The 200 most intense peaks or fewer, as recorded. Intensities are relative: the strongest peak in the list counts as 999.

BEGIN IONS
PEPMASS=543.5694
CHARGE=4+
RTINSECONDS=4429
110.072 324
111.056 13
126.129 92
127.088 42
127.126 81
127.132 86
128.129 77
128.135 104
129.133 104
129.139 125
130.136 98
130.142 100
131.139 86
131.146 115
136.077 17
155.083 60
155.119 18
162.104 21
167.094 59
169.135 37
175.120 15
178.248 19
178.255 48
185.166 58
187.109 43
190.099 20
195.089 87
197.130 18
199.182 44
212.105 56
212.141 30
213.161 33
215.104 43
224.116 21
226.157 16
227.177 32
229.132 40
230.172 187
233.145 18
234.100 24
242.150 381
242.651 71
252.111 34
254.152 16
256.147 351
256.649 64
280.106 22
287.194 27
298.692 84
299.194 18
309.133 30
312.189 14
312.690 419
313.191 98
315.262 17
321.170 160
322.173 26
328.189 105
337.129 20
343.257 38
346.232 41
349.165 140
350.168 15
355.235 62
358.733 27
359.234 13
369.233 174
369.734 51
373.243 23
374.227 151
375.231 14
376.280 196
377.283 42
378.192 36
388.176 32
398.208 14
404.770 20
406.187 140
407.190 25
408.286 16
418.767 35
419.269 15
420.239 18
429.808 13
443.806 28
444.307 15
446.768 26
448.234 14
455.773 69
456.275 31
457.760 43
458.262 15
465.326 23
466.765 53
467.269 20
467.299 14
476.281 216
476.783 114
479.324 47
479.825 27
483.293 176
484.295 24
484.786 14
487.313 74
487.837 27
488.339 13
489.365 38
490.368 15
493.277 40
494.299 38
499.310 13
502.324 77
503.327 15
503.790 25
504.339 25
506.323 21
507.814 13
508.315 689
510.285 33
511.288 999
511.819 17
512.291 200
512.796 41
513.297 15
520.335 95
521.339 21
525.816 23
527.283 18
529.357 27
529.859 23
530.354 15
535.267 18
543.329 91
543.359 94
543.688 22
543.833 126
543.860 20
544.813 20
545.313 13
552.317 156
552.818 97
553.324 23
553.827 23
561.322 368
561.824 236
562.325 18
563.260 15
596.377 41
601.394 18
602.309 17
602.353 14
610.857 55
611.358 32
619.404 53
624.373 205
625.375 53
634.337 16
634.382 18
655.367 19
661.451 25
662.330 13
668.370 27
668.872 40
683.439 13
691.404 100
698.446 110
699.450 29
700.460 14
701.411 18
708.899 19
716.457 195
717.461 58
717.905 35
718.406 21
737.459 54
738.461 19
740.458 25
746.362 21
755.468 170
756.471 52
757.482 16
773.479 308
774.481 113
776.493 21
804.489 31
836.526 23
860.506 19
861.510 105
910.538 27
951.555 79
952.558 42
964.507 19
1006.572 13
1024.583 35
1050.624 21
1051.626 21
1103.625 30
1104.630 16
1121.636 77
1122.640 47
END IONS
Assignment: (tmt)-GSHLLVDVPGGHGP(ox)VQK(tmt), probability 45%
Matched peaks: 511.288: b3, 312.690: b4^2, 561.322: y9^2, 256.147: b3^2, 110.072: immonium H, 773.479: y5, 561.824: y9^2 isotope, 476.281: b7^2, 624.373: b4, 512.291: b3 isotope, 376.280: y1, 716.457: y4, 230.172: intact tag, 483.293: a3, 369.233: b5^2, 374.227: b2, 406.187: internal PGGHG, 349.165: internal PGGH, 129.139: reporter, 131.146: reporter, 476.783: b7^2 isotope, 774.481: y5 isotope, 698.446: y4-18, 328.189: internal LVD, 128.135: reporter, 129.133: reporter, 130.142: reporter, 313.191: b4^2 isotope, 130.136: reporter, 126.129: reporter, 195.089: internal GH, 127.132: reporter, 131.139: reporter, 127.126: reporter, 951.555: b7, 128.129: reporter, 1121.636: y9, 487.313: y2-17, 455.773: y6^2, 256.649: b3^2 isotope, 155.083: internal PG, 167.094: internal GH-28, 717.461: y4 isotope, 185.166: internal LV-28, 212.105: internal PGG, 610.857: y10^2, 737.459: b5, 625.375: b4 isotope, 369.734: b5^2 isotope, 1122.640: y9 isotope, 199.182: internal LL-28, 187.109: internal VD-28, 215.104: internal VD, 377.283: y1 isotope, 127.088: internal PG-28, 952.558: b7 isotope, 596.377: a4, 346.232: a2, 668.872: y11^2 isotope, 493.277: b3-18, 169.135: internal VP-28, 717.905: y12^2, 1024.583: y8, 418.767: b6^2, 252.111: internal GGH, 213.161: internal LV, 227.177: internal LL, 611.358: y10^2 isotope, 456.275: y6^2 isotope, 309.133: internal GGHG, 699.450: y4-18 isotope, 287.194: b1, 910.538: y6, 668.370: y11^2, 358.733: y4^2, 407.190: internal PGGHG isotope, 504.339: y2, 484.295: a3 isotope, 836.526: b6, 525.816: b8^2, 1050.624: b8, 1051.626: b8 isotope, 718.406: y12^2 isotope, 708.899: y12-18^2, 738.461: b5 isotope, 197.130: internal VP, 562.325: y9^2 2nd isotope, 254.152: internal VPG, 350.168: internal PGGH isotope, 419.269: b6^2 isotope, 513.297: b3 2nd isotope, 375.231: b2 isotope, 398.208: internal GP(ox)VQ, 359.234: y4^2 isotope

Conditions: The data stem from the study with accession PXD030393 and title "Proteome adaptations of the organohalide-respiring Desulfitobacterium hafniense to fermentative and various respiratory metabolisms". Sample from Desulfitobacterium hafniense DCB-2. The protein sample was treated with trypsin for digestion. The peptide ions were fragmented by HCD; the mass spectrometer was Orbitrap Fusion Lumos.